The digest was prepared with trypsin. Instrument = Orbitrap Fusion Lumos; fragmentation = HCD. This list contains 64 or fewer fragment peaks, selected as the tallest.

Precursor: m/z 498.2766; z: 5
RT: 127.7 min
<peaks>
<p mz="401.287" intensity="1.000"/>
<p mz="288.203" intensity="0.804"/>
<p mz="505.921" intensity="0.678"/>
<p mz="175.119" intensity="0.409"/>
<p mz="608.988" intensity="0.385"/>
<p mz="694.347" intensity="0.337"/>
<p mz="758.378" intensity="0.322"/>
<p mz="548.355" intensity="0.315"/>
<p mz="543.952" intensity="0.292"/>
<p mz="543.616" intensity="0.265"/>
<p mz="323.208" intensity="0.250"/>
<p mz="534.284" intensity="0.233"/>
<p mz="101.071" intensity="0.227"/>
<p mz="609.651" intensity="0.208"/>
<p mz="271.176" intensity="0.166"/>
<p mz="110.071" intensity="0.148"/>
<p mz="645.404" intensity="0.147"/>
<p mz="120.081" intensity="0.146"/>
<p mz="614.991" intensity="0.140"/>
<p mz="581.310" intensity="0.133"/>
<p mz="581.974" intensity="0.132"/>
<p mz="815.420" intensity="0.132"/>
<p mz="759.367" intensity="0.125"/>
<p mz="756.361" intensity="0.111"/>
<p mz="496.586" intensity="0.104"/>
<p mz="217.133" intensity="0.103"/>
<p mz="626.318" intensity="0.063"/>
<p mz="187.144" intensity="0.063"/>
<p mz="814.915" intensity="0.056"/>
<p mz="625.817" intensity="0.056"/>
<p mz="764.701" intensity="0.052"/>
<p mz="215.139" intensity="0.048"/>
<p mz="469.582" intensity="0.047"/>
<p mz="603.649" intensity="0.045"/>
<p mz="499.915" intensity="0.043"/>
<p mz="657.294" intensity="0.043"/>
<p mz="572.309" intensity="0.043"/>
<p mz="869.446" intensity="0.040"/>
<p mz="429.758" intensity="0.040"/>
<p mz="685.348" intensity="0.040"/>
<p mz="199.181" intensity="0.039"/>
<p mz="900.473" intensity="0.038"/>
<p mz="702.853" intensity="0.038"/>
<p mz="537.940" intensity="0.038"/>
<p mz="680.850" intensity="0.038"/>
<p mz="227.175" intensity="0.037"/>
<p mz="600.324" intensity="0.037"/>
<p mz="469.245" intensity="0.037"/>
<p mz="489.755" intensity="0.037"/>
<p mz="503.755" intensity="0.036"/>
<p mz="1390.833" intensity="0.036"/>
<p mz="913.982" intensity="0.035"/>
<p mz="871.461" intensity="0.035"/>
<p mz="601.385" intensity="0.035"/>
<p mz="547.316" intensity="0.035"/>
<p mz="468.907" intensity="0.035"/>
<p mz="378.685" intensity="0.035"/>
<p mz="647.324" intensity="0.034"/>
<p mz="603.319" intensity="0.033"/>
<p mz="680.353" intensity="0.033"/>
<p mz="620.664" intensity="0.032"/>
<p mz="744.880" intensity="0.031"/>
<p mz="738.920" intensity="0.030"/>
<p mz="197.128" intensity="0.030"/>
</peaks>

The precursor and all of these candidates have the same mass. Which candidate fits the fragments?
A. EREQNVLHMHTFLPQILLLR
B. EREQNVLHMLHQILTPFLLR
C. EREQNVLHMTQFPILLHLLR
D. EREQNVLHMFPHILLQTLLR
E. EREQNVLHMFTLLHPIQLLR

B fits best. The matched b and y ions number 8 for A, 20 for B, 8 for C, 8 for D and 9 for E.

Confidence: very high, 99%
Explained peaks: 175.119 y1, 288.203 y2, 401.287 y3, 548.355 y4, 645.404 y5, 323.208 y5++, 657.294 b5, 756.361 b6, 378.685 b6++, 869.446 b7, 503.755 b8++, 625.817 b10++, 694.347 b11++, 758.378 b12++, 505.921 b12+++, 814.915 b13++, 543.616 b13+++, 871.461 b14++, 581.310 b14+++, 614.991 b15+++, 271.176 y2-NH3, 685.348 b11-H2O++, 187.144 internal LT-CO, 197.128 internal LT-H2O, 199.181 internal IL-CO, 215.139 internal LT, 227.175 internal IL, 101.071 Imm-Q, 110.071 Imm-H, 120.081 Imm-F, 543.952 b13+++ 13C, 626.318 b10++ 13C